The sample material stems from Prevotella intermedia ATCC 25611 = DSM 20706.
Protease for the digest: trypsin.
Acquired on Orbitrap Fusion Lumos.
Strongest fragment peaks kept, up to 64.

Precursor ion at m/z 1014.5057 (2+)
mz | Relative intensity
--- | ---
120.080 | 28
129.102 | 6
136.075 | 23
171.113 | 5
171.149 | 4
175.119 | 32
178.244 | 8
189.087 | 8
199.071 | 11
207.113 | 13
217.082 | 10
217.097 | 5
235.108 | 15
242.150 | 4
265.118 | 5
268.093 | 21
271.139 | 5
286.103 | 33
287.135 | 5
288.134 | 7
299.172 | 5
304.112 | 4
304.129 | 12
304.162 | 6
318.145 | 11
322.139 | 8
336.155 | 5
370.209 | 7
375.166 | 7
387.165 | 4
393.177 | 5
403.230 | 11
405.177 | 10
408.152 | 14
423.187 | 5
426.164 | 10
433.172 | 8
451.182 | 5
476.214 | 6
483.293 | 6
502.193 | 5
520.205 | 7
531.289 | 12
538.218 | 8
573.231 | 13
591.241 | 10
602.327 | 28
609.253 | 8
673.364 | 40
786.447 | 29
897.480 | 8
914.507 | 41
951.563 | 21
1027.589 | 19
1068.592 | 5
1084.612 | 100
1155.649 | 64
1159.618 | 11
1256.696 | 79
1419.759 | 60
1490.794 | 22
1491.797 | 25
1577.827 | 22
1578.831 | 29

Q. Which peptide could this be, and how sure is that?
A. DTSFSAYTAGLQIAAQVER
Confidence in the match: 99%

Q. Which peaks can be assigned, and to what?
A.
ion	m/z
imm F	120.080
imm Y	136.075
int(GL)	171.113
y1	175.119
a2	189.087
b2-H2O	199.071
int(SF-CO)	207.113
b2	217.082
int(SF-H2O)	217.097
int(SF)	235.108
int(LQ)	242.150
int(YT)	265.118
int(AAQ)	271.139
b3-H2O	286.103
y2-NH3	287.135
int(GLQ)	299.172
b3	304.112
int(SFS-H2O)	304.129
y2	304.162
int(TSF-H2O)	318.145
int(SFS)	322.139
int(TSF)	336.155
int(AGLQ)	370.209
int(SFSA)	393.177
y3	403.230
a4	423.187
b4-H2O	433.172
b4	451.182
b5-H2O	520.205
y4	531.289
b5	538.218
b6-H2O	591.241
y5	602.327
b6	609.253
y6	673.364
y7	786.447
y8-NH3	897.480
y8	914.507
y9	1027.589
y10	1084.612
y11	1155.649
y12	1256.696
y13	1419.759
y14	1490.794
y14 isotope	1491.797
y15	1577.827
y15 isotope	1578.831

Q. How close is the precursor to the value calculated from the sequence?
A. The calculated m/z comes out at 1014.5053, for an error of +0.4 ppm.

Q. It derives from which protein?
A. Peptidyl-prolyl cis-trans isomerase (CUC04_07045, A0A2G9IHU6), residues 102 to 120 (shared; other genes: 4).

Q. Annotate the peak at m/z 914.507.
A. That peak, m/z 914.507, is y8: the last 8 residues (QIAAQVER), charge 1+.